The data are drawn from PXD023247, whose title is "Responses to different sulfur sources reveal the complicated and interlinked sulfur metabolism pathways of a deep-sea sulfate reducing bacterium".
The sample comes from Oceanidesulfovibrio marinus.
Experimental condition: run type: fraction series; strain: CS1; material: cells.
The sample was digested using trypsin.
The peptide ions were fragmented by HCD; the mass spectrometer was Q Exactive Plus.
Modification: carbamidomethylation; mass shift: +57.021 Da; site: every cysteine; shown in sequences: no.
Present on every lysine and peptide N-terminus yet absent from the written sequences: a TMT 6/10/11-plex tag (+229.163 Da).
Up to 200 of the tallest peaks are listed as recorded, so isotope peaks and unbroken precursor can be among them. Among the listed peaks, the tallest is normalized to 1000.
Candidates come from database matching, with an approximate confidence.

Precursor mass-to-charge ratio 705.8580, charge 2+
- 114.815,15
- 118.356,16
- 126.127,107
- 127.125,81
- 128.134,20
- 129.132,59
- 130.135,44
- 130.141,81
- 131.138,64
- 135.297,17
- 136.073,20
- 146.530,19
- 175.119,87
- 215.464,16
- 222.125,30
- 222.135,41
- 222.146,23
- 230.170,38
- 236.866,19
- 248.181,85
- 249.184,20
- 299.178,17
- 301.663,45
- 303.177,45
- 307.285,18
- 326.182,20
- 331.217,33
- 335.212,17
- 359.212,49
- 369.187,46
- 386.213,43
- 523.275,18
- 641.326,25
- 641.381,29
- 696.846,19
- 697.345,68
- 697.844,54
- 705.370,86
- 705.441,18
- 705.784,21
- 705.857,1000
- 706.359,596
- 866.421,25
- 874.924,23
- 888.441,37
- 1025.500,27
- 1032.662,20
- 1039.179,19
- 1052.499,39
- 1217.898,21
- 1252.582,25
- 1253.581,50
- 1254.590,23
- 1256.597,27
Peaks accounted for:
126.13 reporter
127.13 reporter
128.13 reporter
129.13 reporter
130.14 reporter
130.14 reporter
131.14 reporter
175.12 y1
230.17 whole tag
331.22 a1
359.21 b1
369.19 y3-17
386.21 y3
523.28 y4
696.85 precursor-18^2
697.35 precursor-17^2
697.84 precursor-17^2+i
705.86 precursor^2
706.36 precursor^2+i
866.42 y7
888.44 b5
1025.50 b6
1052.50 y8
Plausible peptides: {"EWSQQHPNR": "98%"}
Molecular formula: C58[13C]4H92N19[15N]O18; Error: +0.8 ppm; Share of listed intensity explained: 75%; Cleavages seen: 5 of 8; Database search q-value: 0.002; Organism: Oceanidesulfovibrio marinus; Observed mass: 1409.701 Da; Order taken from the database: S3-Q5, P7-N8